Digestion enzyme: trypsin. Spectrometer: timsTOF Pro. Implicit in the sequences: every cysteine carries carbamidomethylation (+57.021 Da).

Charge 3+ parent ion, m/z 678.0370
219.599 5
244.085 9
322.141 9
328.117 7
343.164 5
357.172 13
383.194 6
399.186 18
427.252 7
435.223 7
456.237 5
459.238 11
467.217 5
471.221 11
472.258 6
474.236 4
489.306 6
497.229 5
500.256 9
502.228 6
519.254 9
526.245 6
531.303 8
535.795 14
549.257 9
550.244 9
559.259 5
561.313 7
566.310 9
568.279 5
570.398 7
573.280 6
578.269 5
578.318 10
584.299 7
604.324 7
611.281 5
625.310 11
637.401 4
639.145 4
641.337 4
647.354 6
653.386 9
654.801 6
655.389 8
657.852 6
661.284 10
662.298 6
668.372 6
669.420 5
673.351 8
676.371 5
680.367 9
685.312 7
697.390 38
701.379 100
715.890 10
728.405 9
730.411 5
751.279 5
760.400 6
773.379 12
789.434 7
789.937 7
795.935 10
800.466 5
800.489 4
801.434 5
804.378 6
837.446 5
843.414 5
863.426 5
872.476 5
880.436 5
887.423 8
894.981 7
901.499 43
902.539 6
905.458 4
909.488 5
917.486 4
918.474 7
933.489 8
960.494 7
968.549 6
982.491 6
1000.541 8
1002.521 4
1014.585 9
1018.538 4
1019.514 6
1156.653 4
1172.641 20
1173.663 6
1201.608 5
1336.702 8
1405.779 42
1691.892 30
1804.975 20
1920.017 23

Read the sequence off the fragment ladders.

Precursor at m/z 678.0370 and 3+, hence neutral mass 2031.089 Da.

y series, read from the C-terminus, beginning at water plus a proton (19.018):
y? 489.306: +470.288 = a gap, left open
y? 604.324: +115.018 = D
y? 701.379: +97.055 = P
y? 800.466: +99.087 = V
y? 901.499: +101.033 = T
y? 1014.585: +113.086 = L/I
y? 1172.641: +158.056 = a mass that would fit A + S, or G + T
y? 1691.892: +519.251 = a gap, left open
y? 1804.975: +113.083 = L/I
Last y ion to whole peptide (MH+): 227.12 = a mass that would fit A + R, or L/I + N, or Q + V

b ions: N-terminus first, starting mass one proton (1.007):
b? 456.237: +455.230 = a gap, left open
b? 584.299: +128.062 = Q
b? 697.390: +113.091 = L/I
b? 917.486: +220.096 = a mass that would fit G + Y
b? 1018.538: +101.052 = T

From b 456.237, y 1691.892 and the neutral mass: 115.03 = D
From b 697.390, y 1172.641 and the neutral mass: 163.07 = Y
From b 917.486, y 1172.641 and the neutral mass: 57.02 = G

These singly charged ions give only part of the sequence: [227.12 Da]LDQLYGTLTVPD[470.288 Da]. L stands for leucine or isoleucine, which have the same mass.

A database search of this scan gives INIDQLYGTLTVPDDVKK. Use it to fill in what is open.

227.12 = IN (calculated 227.127)
470.288 = DVKK (calculated 470.285)
The peptide's calculated mass is 2031.089 Da.

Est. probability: 99%
Matched peaks: 322.14 is int. YGT, 328.12 is int. PDD, 343.16 is int. NID, 435.22 is int. LYGT, 456.24 is b4, 471.22 is int. NIDQ, 489.31 is y4, 578.32 is y11-NH3++, 584.30 is b5, 604.32 is y5, 668.37 is y12++, 680.37 is b6-NH3, 697.39 is b6, 701.38 is y6, 715.89 is y13-H2O++, 800.47 is y7, 837.45 is y15-H2O++, 843.41 is b7-NH3, 901.50 is y8, 917.49 is b8, 1014.59 is y9, 1018.54 is b9, 1172.64 is y11, 1691.89 is y15, 1804.98 is y16